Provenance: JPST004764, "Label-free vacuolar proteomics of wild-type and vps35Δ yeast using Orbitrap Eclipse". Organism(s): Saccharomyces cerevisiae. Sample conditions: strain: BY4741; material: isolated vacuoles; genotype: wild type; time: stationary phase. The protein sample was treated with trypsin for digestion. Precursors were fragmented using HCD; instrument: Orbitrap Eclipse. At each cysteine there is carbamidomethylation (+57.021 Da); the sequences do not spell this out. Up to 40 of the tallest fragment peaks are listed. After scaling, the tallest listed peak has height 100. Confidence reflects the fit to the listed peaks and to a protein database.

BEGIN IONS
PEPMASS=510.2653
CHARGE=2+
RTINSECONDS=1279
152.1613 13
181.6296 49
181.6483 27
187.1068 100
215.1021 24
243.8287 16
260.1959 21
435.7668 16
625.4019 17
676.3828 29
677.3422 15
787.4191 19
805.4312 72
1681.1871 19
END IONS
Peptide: DVESTEVLK (prob. 0.85)
Chemical formula: C43H74N10O18 | Calculated mass: 1018.5183 Da | Precursor mass error: -2.2 ppm | Cleavages seen: 3 of 8 | Source protein: GTP-binding protein GTR1 (GTR1, Q00582) | Position in protein: 92-100 | Protein's organism: Saccharomyces cerevisiae | Measured neutral mass: 1018.516 Da | Specificity: one end was not made by the enzyme
Fragment annotation: 187.1068 a2, 215.1021 b2, 260.1959 y2, 676.3828 y6, 787.4191 y7-H2O, 805.4312 y7